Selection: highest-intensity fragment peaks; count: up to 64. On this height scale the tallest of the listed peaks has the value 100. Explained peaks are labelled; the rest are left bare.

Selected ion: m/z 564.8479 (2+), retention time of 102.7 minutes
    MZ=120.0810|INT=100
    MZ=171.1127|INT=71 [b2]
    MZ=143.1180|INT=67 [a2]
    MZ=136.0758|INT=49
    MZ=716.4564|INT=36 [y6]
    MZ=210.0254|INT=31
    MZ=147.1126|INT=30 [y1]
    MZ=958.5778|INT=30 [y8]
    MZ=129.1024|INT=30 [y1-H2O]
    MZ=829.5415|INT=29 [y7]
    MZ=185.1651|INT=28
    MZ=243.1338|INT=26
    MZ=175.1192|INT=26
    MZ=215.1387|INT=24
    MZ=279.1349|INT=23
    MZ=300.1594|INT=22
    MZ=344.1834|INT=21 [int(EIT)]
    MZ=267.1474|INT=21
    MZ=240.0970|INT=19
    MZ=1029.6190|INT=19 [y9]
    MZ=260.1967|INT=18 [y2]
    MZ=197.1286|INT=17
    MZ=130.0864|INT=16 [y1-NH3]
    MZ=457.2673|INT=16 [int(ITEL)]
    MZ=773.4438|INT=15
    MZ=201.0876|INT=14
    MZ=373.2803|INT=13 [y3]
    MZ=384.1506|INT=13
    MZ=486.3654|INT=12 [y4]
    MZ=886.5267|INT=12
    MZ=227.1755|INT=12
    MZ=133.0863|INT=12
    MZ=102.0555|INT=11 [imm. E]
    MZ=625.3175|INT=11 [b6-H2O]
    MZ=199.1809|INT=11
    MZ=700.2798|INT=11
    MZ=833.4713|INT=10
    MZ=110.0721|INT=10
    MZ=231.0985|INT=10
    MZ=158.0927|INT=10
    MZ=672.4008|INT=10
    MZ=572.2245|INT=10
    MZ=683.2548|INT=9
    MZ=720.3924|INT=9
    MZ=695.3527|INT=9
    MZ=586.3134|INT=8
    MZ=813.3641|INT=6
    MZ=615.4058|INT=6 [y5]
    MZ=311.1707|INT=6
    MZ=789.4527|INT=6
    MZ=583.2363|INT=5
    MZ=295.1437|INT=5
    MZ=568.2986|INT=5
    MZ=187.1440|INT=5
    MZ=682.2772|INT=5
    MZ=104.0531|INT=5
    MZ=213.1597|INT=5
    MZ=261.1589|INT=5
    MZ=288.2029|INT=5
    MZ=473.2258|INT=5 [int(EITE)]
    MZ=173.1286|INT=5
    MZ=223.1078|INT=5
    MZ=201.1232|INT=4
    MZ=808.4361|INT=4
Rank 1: VAEITELILK
ID confidence: very strong
Other contenders: none in contention
Protein match: Exosome complex component RRP45 (EXOSC9, Q06265); Protein positions: 258-267; Observed mass: 1127.681 Da; Residues the ladder does not order: none

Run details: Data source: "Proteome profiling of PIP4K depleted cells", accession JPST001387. This one is from Homo sapiens. The sample: strain: U2OS; material: cells. Digestion: trypsin. Measured on Q Exactive.